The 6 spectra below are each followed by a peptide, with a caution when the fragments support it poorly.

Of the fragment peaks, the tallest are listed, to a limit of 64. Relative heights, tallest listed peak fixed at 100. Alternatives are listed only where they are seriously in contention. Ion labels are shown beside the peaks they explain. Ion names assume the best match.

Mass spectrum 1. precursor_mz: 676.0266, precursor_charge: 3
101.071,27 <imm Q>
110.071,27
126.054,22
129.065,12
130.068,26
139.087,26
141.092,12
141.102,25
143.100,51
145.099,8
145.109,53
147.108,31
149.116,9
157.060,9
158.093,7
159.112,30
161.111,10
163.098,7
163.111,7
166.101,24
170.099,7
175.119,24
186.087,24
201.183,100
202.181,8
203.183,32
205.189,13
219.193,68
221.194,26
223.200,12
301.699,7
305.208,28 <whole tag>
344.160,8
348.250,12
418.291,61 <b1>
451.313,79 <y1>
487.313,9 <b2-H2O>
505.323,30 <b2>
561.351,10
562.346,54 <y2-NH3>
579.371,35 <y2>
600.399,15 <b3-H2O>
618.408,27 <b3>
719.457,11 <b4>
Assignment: (itraq8)-LSITGS(ph)GSSSSVQK(itraq8)
Confidence in the match: very weak
Runners-up: (itraq8)-LSITGSGS(ph)SSSVQK(itraq8), very weak; (itraq8)-LSITGSGSSS(ph)SVQK(itraq8), very weak; (itraq8)-LSITGSGSS(ph)SSVQK(itraq8), very weak

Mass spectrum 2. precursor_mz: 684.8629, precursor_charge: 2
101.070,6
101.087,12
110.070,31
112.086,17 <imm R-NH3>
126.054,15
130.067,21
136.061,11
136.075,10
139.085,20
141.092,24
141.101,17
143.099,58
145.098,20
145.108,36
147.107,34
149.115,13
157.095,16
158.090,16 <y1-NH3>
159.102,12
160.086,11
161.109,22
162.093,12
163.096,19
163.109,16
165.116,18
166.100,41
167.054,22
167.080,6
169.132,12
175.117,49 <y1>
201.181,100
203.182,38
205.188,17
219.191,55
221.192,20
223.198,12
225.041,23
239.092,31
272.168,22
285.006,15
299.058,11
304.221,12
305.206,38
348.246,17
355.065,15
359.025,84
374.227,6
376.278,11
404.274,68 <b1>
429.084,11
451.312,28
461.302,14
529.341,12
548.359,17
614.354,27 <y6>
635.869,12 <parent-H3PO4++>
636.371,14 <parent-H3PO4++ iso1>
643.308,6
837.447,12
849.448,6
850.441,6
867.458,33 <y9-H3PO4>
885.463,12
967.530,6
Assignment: (itraq8)-VPSS(ph)PVVSGR
Confidence in the match: weak
Runners-up: (itraq8)-VPS(ph)SPVVSGR, very weak

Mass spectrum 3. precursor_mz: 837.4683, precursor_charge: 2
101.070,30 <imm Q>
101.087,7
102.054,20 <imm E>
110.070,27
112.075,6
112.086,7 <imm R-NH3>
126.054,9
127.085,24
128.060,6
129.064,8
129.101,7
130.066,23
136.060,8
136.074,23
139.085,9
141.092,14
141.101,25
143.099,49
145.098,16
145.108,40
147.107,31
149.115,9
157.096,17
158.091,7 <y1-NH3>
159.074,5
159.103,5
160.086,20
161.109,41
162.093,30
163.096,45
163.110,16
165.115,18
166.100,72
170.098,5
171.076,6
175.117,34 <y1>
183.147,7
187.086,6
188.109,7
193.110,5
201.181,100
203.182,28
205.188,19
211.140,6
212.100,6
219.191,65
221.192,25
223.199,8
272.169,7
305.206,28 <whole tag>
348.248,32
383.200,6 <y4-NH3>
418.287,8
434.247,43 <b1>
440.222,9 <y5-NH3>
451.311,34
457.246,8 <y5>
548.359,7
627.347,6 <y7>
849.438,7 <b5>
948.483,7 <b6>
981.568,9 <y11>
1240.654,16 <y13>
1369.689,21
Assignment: (itraq8)-EMQGVVVAVGPGAR
Confidence in the match: strong
Error: -1.0 ppm
Matched intensity: 19%
Bond coverage: 7 of 13
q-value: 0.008
Stretches of unproven order: M2-Q3, G4-V5, A8-V9, G10-A13

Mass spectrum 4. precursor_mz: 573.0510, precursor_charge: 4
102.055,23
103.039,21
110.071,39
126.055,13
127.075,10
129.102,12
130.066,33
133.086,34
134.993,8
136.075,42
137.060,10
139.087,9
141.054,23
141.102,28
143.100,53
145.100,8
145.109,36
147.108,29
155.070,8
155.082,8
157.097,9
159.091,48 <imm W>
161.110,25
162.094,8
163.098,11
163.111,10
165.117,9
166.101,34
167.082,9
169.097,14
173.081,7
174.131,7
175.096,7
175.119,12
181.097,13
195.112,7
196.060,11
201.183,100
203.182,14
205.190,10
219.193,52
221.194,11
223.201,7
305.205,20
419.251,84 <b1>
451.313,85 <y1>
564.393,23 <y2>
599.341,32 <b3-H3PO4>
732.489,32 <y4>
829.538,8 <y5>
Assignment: (itraq8)-NPT(ph)PPPGWNDPPALK(itraq8)
Confidence in the match: strong
Error: -2.9 ppm
Matched intensity: 27%
Bond coverage: 5 of 14
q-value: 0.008
Stretches of unproven order: P2-D10, P12-A13

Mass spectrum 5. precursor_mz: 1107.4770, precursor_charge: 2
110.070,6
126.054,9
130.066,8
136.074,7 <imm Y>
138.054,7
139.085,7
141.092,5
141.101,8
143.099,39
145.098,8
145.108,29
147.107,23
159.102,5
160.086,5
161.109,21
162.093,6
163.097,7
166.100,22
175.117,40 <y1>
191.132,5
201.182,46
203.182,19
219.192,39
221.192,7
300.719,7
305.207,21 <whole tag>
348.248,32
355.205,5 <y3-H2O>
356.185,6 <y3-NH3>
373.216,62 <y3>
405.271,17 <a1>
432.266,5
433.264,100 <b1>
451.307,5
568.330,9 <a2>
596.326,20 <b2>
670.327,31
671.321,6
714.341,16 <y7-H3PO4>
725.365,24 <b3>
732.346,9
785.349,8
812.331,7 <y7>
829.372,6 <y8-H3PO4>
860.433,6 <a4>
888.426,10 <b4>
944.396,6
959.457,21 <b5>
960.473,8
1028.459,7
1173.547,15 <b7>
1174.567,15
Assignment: (itraq8)-QYEYAVDNDGNTS(ph)PTR
Confidence in the match: strong
Error: -8.4 ppm
Matched intensity: 45%
Bond coverage: 9 of 15
Stretches of unproven order: V6-D7, N8-D9, G10-S13, P14-T15

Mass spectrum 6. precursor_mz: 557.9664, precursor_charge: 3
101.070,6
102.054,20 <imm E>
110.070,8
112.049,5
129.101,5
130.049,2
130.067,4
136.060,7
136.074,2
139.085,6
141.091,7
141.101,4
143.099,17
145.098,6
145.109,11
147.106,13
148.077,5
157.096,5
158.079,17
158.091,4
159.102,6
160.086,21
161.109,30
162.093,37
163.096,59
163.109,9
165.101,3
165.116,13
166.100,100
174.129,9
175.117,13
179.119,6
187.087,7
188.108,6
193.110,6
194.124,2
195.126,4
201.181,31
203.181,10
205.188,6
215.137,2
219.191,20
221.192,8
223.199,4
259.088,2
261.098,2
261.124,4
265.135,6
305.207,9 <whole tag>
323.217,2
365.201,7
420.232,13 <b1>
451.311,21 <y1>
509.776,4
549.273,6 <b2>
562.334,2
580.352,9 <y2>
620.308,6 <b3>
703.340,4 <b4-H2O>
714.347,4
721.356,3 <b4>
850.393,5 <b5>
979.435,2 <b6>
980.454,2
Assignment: (itraq8)-DEATEEIEK(itraq8)
Confidence in the match: strong
Error: -3.0 ppm
Matched intensity: 14%
Bond coverage: 8 of 8
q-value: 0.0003
Stretches of unproven order: none

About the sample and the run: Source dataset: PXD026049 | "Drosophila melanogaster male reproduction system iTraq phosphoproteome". In terms of species, the sample is from Drosophila melanogaster. Male reproductive systems (testis, accessory gland, ejaculatory duct and bulb) dissected; proteins extracted, digested, iTRAQ-labelled, phosphopeptides enriched with TiO2; LC-MS/MS on Q Exactive HF. Sample conditions: material: male reproductive system (testis, accessory gland, ejaculatory duct, ejaculatory bulb); extract: TiO2 phosphopeptide enrichment; mixed conditions: Wolbachia wMel-infected and uninfected males, 3 replicates each. Proteolysis: trypsin. The fragmentation method was HCD, and the measurements were made on Q Exactive HF.